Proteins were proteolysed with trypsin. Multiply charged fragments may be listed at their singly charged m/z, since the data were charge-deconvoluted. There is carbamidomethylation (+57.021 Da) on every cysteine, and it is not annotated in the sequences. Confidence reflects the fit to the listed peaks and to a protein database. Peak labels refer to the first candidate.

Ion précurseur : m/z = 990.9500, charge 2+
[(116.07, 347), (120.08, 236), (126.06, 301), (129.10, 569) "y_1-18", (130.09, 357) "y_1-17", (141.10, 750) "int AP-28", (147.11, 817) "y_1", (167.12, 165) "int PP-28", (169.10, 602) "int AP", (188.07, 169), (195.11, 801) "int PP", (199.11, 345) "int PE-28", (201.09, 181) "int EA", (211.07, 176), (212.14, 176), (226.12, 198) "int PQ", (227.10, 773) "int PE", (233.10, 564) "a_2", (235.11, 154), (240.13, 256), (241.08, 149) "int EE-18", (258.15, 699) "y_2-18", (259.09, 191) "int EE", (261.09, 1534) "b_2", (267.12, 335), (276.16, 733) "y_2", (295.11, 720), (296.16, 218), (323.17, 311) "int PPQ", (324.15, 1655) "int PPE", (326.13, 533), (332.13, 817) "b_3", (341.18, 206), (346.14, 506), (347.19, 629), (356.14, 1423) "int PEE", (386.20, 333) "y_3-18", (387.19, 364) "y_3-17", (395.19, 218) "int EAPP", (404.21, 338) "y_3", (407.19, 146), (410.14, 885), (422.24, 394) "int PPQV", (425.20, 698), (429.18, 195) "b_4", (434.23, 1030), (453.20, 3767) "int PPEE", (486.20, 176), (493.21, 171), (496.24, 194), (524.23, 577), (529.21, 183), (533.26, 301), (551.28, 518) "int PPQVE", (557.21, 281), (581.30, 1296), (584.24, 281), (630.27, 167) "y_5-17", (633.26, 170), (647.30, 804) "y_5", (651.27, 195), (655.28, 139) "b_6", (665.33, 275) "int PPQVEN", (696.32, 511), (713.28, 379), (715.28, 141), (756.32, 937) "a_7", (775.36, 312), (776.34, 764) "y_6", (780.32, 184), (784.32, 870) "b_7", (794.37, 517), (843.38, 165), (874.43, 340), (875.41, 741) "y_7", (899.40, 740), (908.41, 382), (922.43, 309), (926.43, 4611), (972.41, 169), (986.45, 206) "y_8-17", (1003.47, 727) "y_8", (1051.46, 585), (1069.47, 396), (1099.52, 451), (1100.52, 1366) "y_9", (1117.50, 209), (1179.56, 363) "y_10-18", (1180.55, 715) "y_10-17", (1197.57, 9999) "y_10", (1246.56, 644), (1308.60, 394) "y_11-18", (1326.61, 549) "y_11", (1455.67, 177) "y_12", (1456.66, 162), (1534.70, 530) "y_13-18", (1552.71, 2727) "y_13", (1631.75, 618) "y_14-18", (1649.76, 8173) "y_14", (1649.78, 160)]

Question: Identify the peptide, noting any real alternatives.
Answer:
1. MEAPPEEPPQVENEQEK: 99%

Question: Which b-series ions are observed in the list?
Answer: b2, b3, b4, b6 and b7.

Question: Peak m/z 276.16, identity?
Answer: At m/z 276.16 the ion is y_2, which denotes the last 2 residues (EK), charge 1+.

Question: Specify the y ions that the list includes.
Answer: y1, y2, y3, y5, y6, y7, y8, y9, y10, y11, y12, y13 and y14.